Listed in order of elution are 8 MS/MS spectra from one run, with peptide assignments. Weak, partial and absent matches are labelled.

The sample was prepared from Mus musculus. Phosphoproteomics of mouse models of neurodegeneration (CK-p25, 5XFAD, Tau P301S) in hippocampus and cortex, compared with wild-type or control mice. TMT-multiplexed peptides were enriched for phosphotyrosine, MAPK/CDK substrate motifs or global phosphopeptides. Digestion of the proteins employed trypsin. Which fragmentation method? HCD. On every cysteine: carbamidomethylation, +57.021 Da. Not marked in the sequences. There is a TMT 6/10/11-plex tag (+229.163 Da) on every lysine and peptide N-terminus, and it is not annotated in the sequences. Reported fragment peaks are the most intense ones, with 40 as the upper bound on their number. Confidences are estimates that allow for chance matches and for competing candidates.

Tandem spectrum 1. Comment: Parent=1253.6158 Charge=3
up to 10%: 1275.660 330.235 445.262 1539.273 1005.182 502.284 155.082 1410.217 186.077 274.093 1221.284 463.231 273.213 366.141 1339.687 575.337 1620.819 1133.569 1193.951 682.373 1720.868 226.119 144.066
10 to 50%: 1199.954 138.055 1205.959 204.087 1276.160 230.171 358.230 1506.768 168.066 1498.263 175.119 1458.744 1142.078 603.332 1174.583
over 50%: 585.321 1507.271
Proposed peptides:
#1 QSGT[+79.9663]PPGM[+15.9949]GAPGIPGASIVGGAGGREPSTTSGGGQLNR, fairly confident
Modified residues: phosphorylation on T4 and oxidation on M8 | Monoisotopic mass: 3757.8046 Da | Residues whose order the peaks leave open: T4-M8, G9-A10, P11-I13, P14-E26, P27-N37
Marked peaks:
175.119 y1
226.119 internal-GAP
230.171 tag ion
330.235 a1
358.230 b1
445.262 b2
502.284 b3
585.321 b4-H3PO4
682.373 b5-H3PO4
1133.569 y25-NH3²⁺
1142.078 y25²⁺
1174.583 y12
1275.660 y28²⁺
1276.160 y28²⁺ isotope
1339.687 y30²⁺

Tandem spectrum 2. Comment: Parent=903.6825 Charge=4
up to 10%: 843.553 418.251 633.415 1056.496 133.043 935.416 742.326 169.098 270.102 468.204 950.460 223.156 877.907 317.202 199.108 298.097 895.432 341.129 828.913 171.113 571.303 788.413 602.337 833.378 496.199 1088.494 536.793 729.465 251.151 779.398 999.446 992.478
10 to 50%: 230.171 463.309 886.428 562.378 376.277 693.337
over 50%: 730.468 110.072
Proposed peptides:
#1 STPSWQRS[+79.9663]EDSLADQM[+15.9949]EPTCHLPAVSK, confident
Modified residues: phosphorylation on S8 and oxidation on M16 | Monoisotopic mass: 3610.6839 Da | Residues whose order the peaks leave open: P3-S4, Q6-R7, S8-D10, S11-A13, M16-H21
Marked peaks:
110.072 imm. H
133.043 imm. C(cam)
169.098 internal-PA
171.113 internal-AV
199.108 internal-TP
223.156 y2-H2O²⁺
230.171 tag ion
251.151 internal-HL
270.102 internal-CH-CO
298.097 internal-CH
317.202 b1
376.277 y1
418.251 b2
463.309 y2
496.199 internal-PTCH
536.793 b7²⁺
562.378 y3
571.303 b8-H3PO4²⁺
602.337 b4
633.415 y4
693.337 b10-H3PO4²⁺
730.468 y5
742.326 b10²⁺
788.413 b5
828.913 b13-H3PO4²⁺
833.378 b12-H2O²⁺
843.553 y6
877.907 b13²⁺
886.428 b14-H3PO4²⁺
935.416 b14²⁺
950.460 b15-H3PO4²⁺
999.446 b15²⁺
1088.494 b17-H3PO4²⁺

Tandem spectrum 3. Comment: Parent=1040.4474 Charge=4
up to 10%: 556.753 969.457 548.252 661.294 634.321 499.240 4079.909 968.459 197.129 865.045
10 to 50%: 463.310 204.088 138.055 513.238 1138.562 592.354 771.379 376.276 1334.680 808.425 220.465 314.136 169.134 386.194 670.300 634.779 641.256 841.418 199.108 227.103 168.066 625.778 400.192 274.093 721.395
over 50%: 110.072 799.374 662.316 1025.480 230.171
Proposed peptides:
#1 SQGCHPESSS[+79.9663]APSS[+79.9663]PDALHTDTADPVLGCSEESK, doubtful
#2 SQGCHPESS[+79.9663]SAPSS[+79.9663]PDALHTDTADPVLGCSEESK, doubtful
#3 SQGCHPESSS[+79.9663]APS[+79.9663]SPDALHTDTADPVLGCSEESK, doubtful
#4 SQGCHPESS[+79.9663]SAPS[+79.9663]SPDALHTDTADPVLGCSEESK, doubtful
Too few site-determining ions to place the modification firmly.
Marked peaks (top candidate):
110.072 imm. H
169.134 internal-PV-CO
197.129 internal-PV
199.108 internal-PE-CO
227.103 internal-PE
230.171 tag ion
314.136 internal-PES
376.276 y1
400.192 b5²⁺
463.310 y2
513.238 b7²⁺
556.753 b8²⁺
592.354 y3
634.321 a4
634.779 b10-H3PO4²⁺
662.316 b4
670.300 b11-H3PO4²⁺
721.395 y4
771.379 a5
799.374 b5
808.425 y5
968.459 y6
969.457 y6 isotope
1025.480 b7
1138.562 y8
1334.680 y10

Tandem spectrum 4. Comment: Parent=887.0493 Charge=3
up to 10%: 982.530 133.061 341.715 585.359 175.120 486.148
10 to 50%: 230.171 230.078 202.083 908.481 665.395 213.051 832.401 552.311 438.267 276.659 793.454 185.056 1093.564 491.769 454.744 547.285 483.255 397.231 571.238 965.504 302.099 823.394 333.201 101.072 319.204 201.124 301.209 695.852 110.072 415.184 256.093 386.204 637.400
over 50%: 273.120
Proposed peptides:
#1 AHNLQDGQLS[+79.9663]DTGDLGEDIAS[+79.9663]N, fairly confident
#2 AHNLQDGQLSDT[+79.9663]GDLGEDIAS[+79.9663]N, doubtful
Too few site-determining ions to place the modification firmly.
Modified residues: phosphorylation on S10 and phosphorylation on S21 | Monoisotopic mass: 2658.1051 Da | Residues whose order the peaks leave open: L9-S21
Marked peaks (top candidate):
101.072 imm. Q
110.072 imm. H
133.061 y1
202.083 y2-H3PO4
230.171 tag ion
273.120 y3-H3PO4
276.659 b3²⁺
301.209 b1
302.099 internal-GED
333.201 b4²⁺
386.204 y4-H3PO4
397.231 b5²⁺
415.184 internal-DLGE
438.267 b2
454.744 b6²⁺
483.255 b7²⁺
547.285 b8²⁺
552.311 b3
637.400 a4
665.395 b4
695.852 b11-H3PO4²⁺
793.454 b5
832.401 b14-H3PO4²⁺
908.481 b6
965.504 b7
1093.564 b8

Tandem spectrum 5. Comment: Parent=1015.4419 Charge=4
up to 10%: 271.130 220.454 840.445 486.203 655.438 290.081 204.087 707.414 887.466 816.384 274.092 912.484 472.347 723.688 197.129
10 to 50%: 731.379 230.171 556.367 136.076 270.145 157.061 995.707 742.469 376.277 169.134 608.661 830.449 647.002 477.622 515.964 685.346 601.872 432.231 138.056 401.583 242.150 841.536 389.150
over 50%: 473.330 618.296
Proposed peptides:
#1 SDADLVGGGEDGDDY[+79.9663]DDDDYDDIDRGRFPVNK, leaning
#2 SDADLVGGGEDGDDYDDDDY[+79.9663]DDIDRGRFPVNK, doubtful
Too few site-determining ions to place the modification firmly.
Marked peaks (top candidate):
136.076 imm. Y
169.134 internal-PV-CO
197.129 internal-PV
230.171 tag ion
376.277 y1
401.583 y8³⁺
432.231 b2
477.622 y10³⁺
515.964 y11³⁺
601.872 y8²⁺
608.661 y13³⁺
618.296 b4
647.002 y14³⁺
685.346 y15³⁺
707.414 y10-NH3²⁺
723.688 y16³⁺
731.379 b5
830.449 b6
887.466 b7
912.484 y13²⁺

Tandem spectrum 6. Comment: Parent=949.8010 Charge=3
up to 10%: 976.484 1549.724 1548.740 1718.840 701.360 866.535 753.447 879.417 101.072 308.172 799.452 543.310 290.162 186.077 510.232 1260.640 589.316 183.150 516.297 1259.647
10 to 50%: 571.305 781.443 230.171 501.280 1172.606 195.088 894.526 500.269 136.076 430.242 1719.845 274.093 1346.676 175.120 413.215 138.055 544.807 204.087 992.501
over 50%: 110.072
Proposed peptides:
#1 SNS[+79.9663]APLIHGLSDSSPVFQAEAPSAR, tentative
#2 S[+79.9663]NSAPLIHGLSDSSPVFQAEAPSAR, tentative
Too few site-determining ions to place the modification firmly.
Marked peaks (top candidate):
101.072 imm. Q
110.072 imm. H
175.120 y1
195.088 internal-HG
230.171 tag ion
308.172 internal-IHG
413.215 y4-NH3
430.242 y4
500.269 b3-H3PO4
501.280 y5
516.297 b8-H3PO4²⁺
544.807 b9-H3PO4²⁺
571.305 b4-H3PO4
701.360 y7
781.443 b6-H3PO4
879.417 b6
894.526 b7-H3PO4
976.484 y9
992.501 b7
1172.606 y11
1259.647 y12
1260.640 y12 isotope
1346.676 y13
1548.740 y15
1718.840 y17
1719.845 y17 isotope

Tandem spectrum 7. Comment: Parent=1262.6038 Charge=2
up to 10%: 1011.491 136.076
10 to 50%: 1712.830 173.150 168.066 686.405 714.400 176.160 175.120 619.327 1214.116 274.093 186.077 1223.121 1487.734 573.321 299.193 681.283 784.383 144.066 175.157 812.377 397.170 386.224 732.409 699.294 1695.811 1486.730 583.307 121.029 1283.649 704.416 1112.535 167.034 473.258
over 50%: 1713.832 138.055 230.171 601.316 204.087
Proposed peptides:
#1 S[+79.9663]SSQIPEGFGLTSGGSNYSLAR, fairly confident
Modified residues: phosphorylation on S1 | Monoisotopic mass: 2523.1846 Da | Residues whose order the peaks leave open: S2-Q4, P6-E7, G8-L11, S13-A21
Marked peaks:
136.076 imm. Y
175.120 y1
230.171 tag ion
386.224 b2-H3PO4
397.170 b1
473.258 b3-H3PO4
601.316 b4-H3PO4
681.283 b4-H2O
699.294 b4
714.400 b5-H3PO4
784.383 a5
812.377 b5
1011.491 y10
1112.535 y11
1486.730 y15
1487.734 y15 isotope
1695.811 y17-NH3
1712.830 y17

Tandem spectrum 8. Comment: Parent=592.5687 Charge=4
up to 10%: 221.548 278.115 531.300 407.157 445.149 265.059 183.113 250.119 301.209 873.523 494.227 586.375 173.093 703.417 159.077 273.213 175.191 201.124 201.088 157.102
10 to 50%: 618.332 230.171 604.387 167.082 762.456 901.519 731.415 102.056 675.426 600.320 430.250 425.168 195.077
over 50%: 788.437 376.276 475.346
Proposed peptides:
#1 AETSLGIPS[+79.9663]PTEISAEVK, fairly confident
#2 AETSLGIPSPT[+79.9663]EISAEVK, doubtful
Too few site-determining ions to place the modification firmly.
Modified residues: phosphorylation on S9 | Monoisotopic mass: 2366.2388 Da | Residues whose order the peaks leave open: P8-I13
Marked peaks (top candidate):
102.056 imm. E
159.077 internal-SA
173.093 internal-AE-CO
183.113 internal-SL-H2O
201.088 internal-AE
201.124 internal-SL
230.171 tag ion
265.059 internal-PS[+79.9663]
273.213 a1
301.209 b1
376.276 y1
430.250 b2
475.346 y2
531.300 b3
586.375 y3-H2O
600.320 b4-H2O
604.387 y3
618.332 b4
675.426 y4
703.417 a5
731.415 b5
762.456 y5
788.437 b6
873.523 a7
901.519 b7